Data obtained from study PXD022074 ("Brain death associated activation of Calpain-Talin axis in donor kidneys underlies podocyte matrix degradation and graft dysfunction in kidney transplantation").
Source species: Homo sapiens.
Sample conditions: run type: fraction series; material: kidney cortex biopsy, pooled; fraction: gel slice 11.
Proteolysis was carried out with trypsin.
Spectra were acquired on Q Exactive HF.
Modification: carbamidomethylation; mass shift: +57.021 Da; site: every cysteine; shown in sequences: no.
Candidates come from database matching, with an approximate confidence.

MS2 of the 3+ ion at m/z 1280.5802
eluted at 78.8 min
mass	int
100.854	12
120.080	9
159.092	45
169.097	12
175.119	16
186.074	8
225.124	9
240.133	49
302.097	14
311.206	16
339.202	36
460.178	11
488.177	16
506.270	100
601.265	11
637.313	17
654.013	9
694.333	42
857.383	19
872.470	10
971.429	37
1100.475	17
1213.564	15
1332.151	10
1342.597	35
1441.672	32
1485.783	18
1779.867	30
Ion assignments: immonium F = 120.08; immonium W = 159.09; int(AP) = 169.10; y1 = 175.12; int(APA) = 240.13; b3 = 302.10; int(PAAV) = 339.20; a4 = 460.18; b4 = 488.18; y4 = 506.27; b5 = 601.27; y5 = 637.31; y6 = 694.33; y7 = 857.38; y8 = 971.43; y9 = 1100.48; y10 = 1213.56; y11 = 1342.60; y12 = 1441.67; y16 = 1779.87
Rank 1: [+42.0106]-GSDWLGDQDAIHYMTEQAPAAVVELENYGMPFSR, 0.35